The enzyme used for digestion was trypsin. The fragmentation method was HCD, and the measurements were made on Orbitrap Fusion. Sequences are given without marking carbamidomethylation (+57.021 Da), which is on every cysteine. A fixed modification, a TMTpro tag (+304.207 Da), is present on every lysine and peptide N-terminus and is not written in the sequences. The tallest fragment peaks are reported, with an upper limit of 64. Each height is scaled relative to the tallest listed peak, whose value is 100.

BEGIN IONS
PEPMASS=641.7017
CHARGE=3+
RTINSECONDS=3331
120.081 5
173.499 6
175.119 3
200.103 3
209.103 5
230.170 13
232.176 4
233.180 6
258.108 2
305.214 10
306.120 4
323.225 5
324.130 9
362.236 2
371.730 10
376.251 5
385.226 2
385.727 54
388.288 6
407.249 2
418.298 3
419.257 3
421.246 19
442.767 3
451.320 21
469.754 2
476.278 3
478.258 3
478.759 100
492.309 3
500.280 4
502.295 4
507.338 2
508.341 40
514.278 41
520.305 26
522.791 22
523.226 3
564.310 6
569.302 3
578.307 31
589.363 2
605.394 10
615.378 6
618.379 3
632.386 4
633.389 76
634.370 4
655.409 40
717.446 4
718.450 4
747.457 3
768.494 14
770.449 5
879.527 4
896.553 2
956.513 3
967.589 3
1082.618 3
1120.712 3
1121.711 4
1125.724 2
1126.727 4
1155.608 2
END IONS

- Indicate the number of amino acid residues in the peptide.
  A total of 13 residues.

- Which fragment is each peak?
  120.081	F immonium
200.103	AQ internal
209.103	HA internal
258.108	ADA internal
305.214	tag ion
324.130	HAD internal
362.236	b1
385.727	b5²⁺
419.257	b2
421.246	b6²⁺
451.320	y1
469.754	b7-H2O²⁺
478.759	b7²⁺
492.309	a3
502.295	b3-H2O
508.341	y2
514.278	b8²⁺
520.305	b3
569.302	b9-H2O²⁺
578.307	b9²⁺
605.394	a4
615.378	b4-H2O
633.389	b4
655.409	y3
768.494	y4
770.449	b5
879.527	y5-NH3
896.553	y5
956.513	b7
967.589	y6
1082.618	y7
1155.608	b9

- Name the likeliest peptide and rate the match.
  GGTLHADAQLFGK
Match probability: 99%

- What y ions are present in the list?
  y1, y2, y3, y4, y5, y6 and y7.

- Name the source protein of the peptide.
  Calcium dependent secretion activator 2 (Cadps2, A0A8I6AHC2), residues 612 to 624.

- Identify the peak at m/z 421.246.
  Ion b6²⁺ is the peak at m/z 421.246: the first 6 residues (GGTLHA), charge 2+.